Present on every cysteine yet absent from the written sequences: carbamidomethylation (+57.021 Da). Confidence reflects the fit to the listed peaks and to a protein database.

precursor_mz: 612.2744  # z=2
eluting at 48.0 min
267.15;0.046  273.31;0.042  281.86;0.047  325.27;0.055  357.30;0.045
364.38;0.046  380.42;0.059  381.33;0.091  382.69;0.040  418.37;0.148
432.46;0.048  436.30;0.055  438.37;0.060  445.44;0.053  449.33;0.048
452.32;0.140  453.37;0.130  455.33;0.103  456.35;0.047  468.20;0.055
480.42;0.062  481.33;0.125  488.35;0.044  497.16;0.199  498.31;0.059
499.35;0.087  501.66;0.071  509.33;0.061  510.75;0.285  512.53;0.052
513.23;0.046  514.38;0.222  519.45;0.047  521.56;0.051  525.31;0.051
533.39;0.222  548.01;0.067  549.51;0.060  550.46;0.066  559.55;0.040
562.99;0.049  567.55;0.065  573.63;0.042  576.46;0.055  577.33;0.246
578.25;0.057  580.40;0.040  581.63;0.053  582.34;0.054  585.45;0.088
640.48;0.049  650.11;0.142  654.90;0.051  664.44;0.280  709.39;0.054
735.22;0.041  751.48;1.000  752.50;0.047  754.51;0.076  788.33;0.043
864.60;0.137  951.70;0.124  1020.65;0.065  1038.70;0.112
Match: ANSSLSMDGWR - 0.99
Formula: C50H78N16O18S
Monoisotopic mass: 1222.5401 Da
Share of listed intensity explained: 36%
Protein match: Protein Gawky (gw, Q8SY33)
Organism: Drosophila melanogaster
Order not shown by the fragments: A1-N2, G9-R11
Annotated peaks: 273.31 b3, 418.37 y3, 455.33 b5-H2O, 533.39 y4, 664.44 y5, 751.48 y6, 752.50 y6 M+1, 864.60 y7, 951.70 y8, 1020.65 y9-H2O, 1038.70 y9

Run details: Species sampled: Drosophila melanogaster. S2 cells transfected with kinases, tagged TIM/PER and PRL-1 or PRL-1 dsRNA; copper induction, MG132 and cycloheximide; immunoprecipitation, SDS-PAGE band excision, in-gel digestion; LTQ Orbitrap Elite phosphosite identification (Proteome Discoverer msf results). Sample conditions: strain: S2; material: cells, immunoprecipitated gel band. Digest: trypsin. Note that the data were acquired on LTQ Orbitrap Elite with CID fragmentation. Fragments were measured at unit resolution, so match them within 0.5 m/z.